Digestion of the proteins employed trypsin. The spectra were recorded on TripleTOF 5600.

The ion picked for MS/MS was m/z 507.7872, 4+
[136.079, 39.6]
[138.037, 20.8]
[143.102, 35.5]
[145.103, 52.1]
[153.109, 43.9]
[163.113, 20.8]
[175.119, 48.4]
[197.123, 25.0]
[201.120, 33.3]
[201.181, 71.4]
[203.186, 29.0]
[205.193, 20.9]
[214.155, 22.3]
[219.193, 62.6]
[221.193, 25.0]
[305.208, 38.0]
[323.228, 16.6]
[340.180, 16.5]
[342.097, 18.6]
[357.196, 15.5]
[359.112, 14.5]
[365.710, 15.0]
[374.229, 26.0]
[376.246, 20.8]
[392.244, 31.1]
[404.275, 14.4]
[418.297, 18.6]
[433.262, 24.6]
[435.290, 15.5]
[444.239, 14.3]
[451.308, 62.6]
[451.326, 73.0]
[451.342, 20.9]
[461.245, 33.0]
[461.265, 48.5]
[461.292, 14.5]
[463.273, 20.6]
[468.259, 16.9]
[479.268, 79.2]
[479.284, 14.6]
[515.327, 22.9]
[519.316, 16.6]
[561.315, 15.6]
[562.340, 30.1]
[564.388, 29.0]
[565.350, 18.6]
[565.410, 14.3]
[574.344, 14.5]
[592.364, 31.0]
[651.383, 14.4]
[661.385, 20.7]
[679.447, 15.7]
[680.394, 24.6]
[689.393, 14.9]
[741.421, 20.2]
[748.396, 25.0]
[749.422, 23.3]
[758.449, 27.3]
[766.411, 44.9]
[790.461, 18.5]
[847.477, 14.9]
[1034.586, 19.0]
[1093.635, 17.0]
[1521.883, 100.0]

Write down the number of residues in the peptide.
13 residues long.

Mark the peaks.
{"y1": 451.326, "y2": 564.388, "y3": 679.447, "b1": 392.244, "b2": 479.284, "b3": 592.364, "b5": 766.411, "y4-17": 790.461, "b2-18": 461.265, "b3-18": 574.344, "b4-18": 661.385, "b5-18": 748.396, "b6-18": 847.477}

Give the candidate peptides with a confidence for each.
{"[iTRAQ8plex]-SSLSSVQIDQDLK[iTRAQ8plex]": "almost certain, 99%"}

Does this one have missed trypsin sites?
Missed cleavages: none.

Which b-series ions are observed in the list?
b1, b2, b3 and b5.

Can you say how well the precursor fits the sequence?
By calculation the m/z is 507.7913, which means an error of -8.0 ppm.

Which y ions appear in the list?
y1, y2 and y3.